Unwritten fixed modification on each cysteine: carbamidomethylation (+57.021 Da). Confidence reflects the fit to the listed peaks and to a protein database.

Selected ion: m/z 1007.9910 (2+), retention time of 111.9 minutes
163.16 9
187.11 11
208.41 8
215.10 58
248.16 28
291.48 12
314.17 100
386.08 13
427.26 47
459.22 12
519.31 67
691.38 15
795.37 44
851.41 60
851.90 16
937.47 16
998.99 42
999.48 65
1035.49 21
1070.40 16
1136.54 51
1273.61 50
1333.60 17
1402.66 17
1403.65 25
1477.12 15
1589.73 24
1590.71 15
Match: DVVIWEHTDSAAGDTGITK
Estimated probability: 99%
Modifications: none; Formula: C87H135N23O32; Monoisotopic mass: 2013.9643 Da; Backbone bonds with an ion: 9 of 18; Protein's organism: Homo sapiens; Order not shown by the fragments: D1-V2, D9-D14, T15-I17, T18-K19
Peaks accounted for: y2 = 248.16, y5 = 519.31, y11 = 1035.49, y12 = 1136.54, y13 = 1273.61, y14 = 1402.66, y16++ = 851.41, b2 = 215.10, b3 = 314.17, b4 = 427.26, a2 = 187.11, precursor-H2O++ = 998.99, precursor-NH3++ = 999.48, y14 M+1 = 1403.65

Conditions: Sample origin: Homo sapiens. Sample conditions: material: peripheral blood mononuclear cell nuclear extract; treatment: none (nuclear proteome); extract: nuclear extract, FASP digest; method: label-free, SAX fractionation; fraction: SAX pH 5. Proteins were subjected to digestion with trypsin. Fragmentation type: HCD.